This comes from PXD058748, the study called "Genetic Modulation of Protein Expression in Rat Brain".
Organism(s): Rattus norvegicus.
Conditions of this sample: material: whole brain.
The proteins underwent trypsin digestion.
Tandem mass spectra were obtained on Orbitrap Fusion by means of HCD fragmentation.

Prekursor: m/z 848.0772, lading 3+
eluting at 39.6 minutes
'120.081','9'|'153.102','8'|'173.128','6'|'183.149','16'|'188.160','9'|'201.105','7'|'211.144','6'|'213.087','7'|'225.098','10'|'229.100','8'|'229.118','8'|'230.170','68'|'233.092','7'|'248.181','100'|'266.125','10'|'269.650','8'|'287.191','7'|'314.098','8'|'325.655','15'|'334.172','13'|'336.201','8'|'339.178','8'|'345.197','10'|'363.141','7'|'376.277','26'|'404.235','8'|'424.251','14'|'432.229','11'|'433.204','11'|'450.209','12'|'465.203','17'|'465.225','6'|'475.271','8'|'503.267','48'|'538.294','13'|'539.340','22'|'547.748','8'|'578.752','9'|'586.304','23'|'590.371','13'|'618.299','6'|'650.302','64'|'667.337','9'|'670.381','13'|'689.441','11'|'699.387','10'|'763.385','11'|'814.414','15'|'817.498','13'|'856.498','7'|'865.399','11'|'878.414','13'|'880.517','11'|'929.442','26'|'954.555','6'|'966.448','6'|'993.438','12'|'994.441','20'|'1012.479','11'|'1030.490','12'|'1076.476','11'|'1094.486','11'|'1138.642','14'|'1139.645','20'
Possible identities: {"[+229.1629]-GHNEM[+15.9949]DEPMFTQPLMYK[+229.1629]": "95%", "[+229.1629]-GHNEMDEPM[+15.9949]FTQPLMYK[+229.1629]": "5%"}
Modified residues: a TMT 6/10/11-plex tag on the N-terminus, oxidation on M5 and a TMT 6/10/11-plex tag on K17
Chemical formula: C106[13C]8H174N24[15N]2O33S3
Precursor mass error: -0.4 ppm
Bond coverage: 9 of 16
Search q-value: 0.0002
Residues whose order the peaks leave open: M5-D6, E7-Q12, P13-L14
Peak labels (first sequence):
120.081,immonium F
230.170,intact tag
269.650,b3^2+
287.191,b1
325.655,b4-NH3^2+
334.172,b4^2+
376.277,y1
424.251,b2
465.203,b6^2+
538.294,b3
539.340,y2
667.337,b4
670.381,y3
865.399,b6-CH4SO
880.517,y5
929.442,y13-H2O^2+
993.438,b15-H2O^2+
994.441,b7-CH4SO